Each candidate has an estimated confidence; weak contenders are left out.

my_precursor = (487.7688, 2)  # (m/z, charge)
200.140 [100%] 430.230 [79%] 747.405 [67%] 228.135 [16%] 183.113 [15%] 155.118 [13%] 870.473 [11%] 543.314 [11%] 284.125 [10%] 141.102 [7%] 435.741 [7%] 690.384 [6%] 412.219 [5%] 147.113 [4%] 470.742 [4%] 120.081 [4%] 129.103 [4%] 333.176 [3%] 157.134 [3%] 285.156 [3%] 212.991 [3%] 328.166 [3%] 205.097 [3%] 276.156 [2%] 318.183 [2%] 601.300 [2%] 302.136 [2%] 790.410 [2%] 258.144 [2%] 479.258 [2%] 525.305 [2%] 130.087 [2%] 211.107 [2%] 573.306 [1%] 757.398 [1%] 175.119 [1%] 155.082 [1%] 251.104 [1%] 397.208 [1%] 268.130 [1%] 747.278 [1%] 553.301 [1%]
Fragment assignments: imm(F) = 120.081; y1-H2O = 129.103; y1-NH3 = 130.087; y1 = 147.113; internal PG = 155.082; a2 = 200.140; internal GF = 205.097; b2-NH3 = 211.107; b2 = 228.135; y2-H2O = 258.144; b3-NH3 = 268.130; y2 = 276.156; internal PGE = 284.125; b3 = 285.156; internal IGF = 318.183; y3 = 333.176; internal LPGE = 397.208; y4-H2O = 412.219; y4 = 430.230; p-NH3(2+) = 479.258; y5-H2O = 525.305; y5 = 543.314; y6 = 690.384; y7 = 747.405
Peptide call: NIGFLPGEK 99%
Mods: none
Elemental formula: C45H71N11O13
Precursor mass error: -0.2 ppm
Explained intensity: 81%
Bond coverage: 7 of 8
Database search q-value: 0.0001
Protein: Neutral ceramidase (asah2, Q5W7F1)
Protein positions: 288-296
Taxon: Danio rerio
Order not shown by the fragments: N1-I2

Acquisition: The specimen is from Danio rerio. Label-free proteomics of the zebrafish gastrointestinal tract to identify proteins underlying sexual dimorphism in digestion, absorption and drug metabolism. Conditions of this sample: material: gastrointestinal tract. Proteins were cut into peptides with trypsin. Fragmentation by HCD; spectra measured on Q Exactive HF.